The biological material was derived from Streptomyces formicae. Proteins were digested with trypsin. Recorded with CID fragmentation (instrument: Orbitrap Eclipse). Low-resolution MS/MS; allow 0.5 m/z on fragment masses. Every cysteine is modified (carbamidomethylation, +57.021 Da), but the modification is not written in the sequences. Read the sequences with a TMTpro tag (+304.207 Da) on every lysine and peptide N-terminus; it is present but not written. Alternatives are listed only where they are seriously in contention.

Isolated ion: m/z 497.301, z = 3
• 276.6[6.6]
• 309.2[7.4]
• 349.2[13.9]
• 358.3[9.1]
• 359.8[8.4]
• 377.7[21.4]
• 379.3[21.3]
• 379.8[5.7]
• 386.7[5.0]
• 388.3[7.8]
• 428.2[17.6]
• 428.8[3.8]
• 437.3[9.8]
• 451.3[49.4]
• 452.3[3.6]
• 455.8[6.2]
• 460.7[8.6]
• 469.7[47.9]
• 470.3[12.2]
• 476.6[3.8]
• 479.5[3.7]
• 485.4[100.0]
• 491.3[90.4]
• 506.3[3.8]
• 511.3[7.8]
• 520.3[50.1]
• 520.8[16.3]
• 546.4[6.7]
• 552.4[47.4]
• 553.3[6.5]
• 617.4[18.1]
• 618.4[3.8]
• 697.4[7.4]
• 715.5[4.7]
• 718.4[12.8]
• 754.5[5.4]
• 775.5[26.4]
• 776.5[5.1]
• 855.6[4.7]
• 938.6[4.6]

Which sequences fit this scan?
QIATGYTK
Estimated probability: 99%

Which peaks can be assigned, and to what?
451.3,y1
552.4,y2
715.5,y3
358.3,y3^2+
386.7,y4^2+
437.3,y5^2+
546.4,b2
617.4,b3
718.4,b4
359.8,b4^2+
775.5,b5
388.3,b5^2+
938.6,b6
469.7,b6^2+
520.3,b7^2+
697.4,y3-18
754.5,y4-18
377.7,y4-18^2+
428.2,y5-18^2+
379.3,b5-18^2+
460.7,b6-18^2+
511.3,b7-18^2+
491.3,precursor-18^3+
452.3,y1 isotope
553.3,y2 isotope
618.4,b3 isotope
776.5,b5 isotope

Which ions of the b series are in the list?
b2, b3, b4, b5, b6 and b7.